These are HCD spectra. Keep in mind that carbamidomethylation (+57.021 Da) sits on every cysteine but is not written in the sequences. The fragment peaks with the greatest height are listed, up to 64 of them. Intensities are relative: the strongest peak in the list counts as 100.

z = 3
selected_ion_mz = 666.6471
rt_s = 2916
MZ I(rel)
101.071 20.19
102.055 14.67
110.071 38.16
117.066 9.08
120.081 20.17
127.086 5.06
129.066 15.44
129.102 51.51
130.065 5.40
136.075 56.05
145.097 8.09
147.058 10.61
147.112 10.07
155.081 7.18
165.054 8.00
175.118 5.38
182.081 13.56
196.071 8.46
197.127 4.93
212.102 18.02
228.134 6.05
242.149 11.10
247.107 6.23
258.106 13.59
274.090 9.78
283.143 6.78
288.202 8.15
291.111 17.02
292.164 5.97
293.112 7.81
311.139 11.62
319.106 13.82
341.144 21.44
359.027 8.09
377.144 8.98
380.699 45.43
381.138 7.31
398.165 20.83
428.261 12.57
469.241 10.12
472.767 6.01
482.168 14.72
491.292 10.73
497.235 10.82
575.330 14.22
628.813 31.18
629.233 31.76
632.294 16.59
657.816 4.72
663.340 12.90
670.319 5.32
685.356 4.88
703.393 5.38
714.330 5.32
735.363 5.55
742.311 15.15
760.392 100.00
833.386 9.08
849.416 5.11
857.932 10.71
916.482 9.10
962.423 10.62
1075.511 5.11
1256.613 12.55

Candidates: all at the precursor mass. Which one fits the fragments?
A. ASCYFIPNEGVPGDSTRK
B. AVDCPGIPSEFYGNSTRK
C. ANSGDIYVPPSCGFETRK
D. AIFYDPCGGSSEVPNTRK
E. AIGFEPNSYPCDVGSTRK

The answer is A.

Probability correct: 0.90
Explained peaks: 102.055 [Imm-E]; 120.081 [Imm-F]; 127.086 [PG-CO internal]; 129.102 [y1-H2O]; 136.075 [Imm-Y]; 147.112 [y1]; 155.081 [PG internal]; 197.127 [VP internal]; 212.102 [PN internal]; 283.143 [YF-CO internal]; 291.111 [a3]; 311.139 [YF internal]; 319.106 [b3]; 341.144 [PNE internal]; 380.699 [y7²⁺]; 398.165 [PNEG internal]; 482.168 [b4]; 491.292 [y4]; 497.235 [PNEGV internal]; 628.813 [y12²⁺]; 629.233 [b5]; 663.340 [y6]; 685.356 [y13²⁺]; 760.392 [y7]; 916.482 [y9]; 1256.613 [y12]